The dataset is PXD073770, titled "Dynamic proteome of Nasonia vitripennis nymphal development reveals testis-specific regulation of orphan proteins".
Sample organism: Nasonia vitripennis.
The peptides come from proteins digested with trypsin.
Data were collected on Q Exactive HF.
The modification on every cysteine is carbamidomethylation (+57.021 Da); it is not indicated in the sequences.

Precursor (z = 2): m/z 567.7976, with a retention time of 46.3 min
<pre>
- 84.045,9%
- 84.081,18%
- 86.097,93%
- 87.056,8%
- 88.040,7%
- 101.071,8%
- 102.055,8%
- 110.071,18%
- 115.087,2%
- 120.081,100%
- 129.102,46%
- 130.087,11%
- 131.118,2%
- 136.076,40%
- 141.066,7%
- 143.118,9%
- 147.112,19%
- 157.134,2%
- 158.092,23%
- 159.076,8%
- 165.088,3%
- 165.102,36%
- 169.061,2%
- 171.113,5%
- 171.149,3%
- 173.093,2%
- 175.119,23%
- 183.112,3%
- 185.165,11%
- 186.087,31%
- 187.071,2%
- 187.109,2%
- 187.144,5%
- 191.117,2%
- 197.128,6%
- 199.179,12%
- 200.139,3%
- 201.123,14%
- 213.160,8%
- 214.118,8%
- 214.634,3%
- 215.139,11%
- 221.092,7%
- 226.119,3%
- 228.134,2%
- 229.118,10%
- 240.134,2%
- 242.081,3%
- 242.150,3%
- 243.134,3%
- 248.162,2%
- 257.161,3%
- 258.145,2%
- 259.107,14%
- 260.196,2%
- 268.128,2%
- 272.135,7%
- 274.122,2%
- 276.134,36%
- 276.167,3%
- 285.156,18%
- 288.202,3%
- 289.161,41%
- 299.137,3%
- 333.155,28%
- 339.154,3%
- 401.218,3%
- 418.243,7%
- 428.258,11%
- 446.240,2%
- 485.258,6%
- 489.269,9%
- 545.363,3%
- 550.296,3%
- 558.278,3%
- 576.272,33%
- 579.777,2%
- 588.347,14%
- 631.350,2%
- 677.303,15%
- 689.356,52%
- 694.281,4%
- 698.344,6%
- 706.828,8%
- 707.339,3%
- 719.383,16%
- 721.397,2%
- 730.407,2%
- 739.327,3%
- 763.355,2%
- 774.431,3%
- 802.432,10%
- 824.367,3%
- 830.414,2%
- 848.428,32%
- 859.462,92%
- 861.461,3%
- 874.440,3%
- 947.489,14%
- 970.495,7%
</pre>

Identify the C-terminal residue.
That is arginine (R).

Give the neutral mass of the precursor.
1133.581 Da, calculated as (m/z − 1.00728) × 2.

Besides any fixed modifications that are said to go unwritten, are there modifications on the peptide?
Nope.

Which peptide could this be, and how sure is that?
- FQGILSAENR, probability 0.99

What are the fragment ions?
175.119 y1 +R, 289.161 y2 +N, 576.272 y5 +SAE, 689.356 y6 +L, 859.462 y8 +GI, 276.134 b2 +FQ, 333.155 b3 +G, 446.240 b4 +I, 158.092 y1-NH3, 272.135 y2-NH3, 970.495 y9-NH3, 485.258 y9-H2O++, 259.107 b2-NH3, 418.243 a4, 141.066 internal SA-H2O, 143.118 internal GI-CO, 159.076 internal SA, 171.113 internal GI, 183.112 internal LS-H2O, 201.123 internal LS, 84.045 E-H2O immonium, 86.097 L/I immonium, 87.056 N immonium, 101.071 Q immonium, 102.055 E immonium, 120.081 F immonium
Probably co-isolated: NAVEMVSNIR [z=2] - 186.087 b2, 285.156 b3, 288.202 y2, 588.347 y5, 719.383 y6, 848.428 y7